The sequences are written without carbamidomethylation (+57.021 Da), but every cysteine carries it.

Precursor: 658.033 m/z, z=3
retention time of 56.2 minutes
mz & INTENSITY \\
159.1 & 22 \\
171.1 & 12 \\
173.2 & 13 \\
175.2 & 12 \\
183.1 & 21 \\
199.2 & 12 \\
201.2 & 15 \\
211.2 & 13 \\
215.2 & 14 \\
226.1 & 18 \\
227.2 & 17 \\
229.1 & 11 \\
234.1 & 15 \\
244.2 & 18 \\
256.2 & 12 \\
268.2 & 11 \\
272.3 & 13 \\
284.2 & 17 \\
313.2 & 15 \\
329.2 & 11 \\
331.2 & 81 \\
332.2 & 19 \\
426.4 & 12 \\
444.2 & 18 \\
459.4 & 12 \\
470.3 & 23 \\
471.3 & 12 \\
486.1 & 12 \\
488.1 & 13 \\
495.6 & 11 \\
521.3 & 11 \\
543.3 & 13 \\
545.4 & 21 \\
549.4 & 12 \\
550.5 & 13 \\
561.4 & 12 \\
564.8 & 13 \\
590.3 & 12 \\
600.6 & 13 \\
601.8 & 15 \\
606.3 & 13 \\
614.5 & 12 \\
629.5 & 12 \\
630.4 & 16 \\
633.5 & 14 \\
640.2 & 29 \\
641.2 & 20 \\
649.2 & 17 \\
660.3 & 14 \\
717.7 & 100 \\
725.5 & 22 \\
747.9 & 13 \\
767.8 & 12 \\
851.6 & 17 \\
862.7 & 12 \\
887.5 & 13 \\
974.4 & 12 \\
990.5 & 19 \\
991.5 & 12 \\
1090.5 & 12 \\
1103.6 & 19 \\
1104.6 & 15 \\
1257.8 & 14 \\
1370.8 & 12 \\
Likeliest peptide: TGLGPLPGTHGVLQAEIPSK
Reliability: 0.98
Alternatives: none in contention
Molecular formula: C88H146N24O27; Share of listed intensity explained: 33%; Bonds covered: 9 of 19; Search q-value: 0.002; From protein: Phosphatidylinositol 4,5-bisphosphate 5-phosphatase A (Inpp5j, P59644); Observed mass: 1971.077 Da; Order taken from the database: T1-G2, P5-L6, P7-G8, H10-E16, S19-K20
Interpreted peaks:
ion	m/z
y14(2+)	717.7
y3	331.2
y12(2+)	640.2
b2	159.1
y4	444.2
a3	244.2
y3-18	313.2
y2	234.1
b3	272.3
b5 or y4-18	426.4
y11(2+)	590.3
b4	329.2
y10(2+) or b6-18	521.3

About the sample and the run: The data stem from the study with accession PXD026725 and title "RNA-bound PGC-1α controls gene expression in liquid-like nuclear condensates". The sample analysed here came from Mus musculus. Digestion: trypsin. MS2 resolution: low (0.5 m/z tolerance).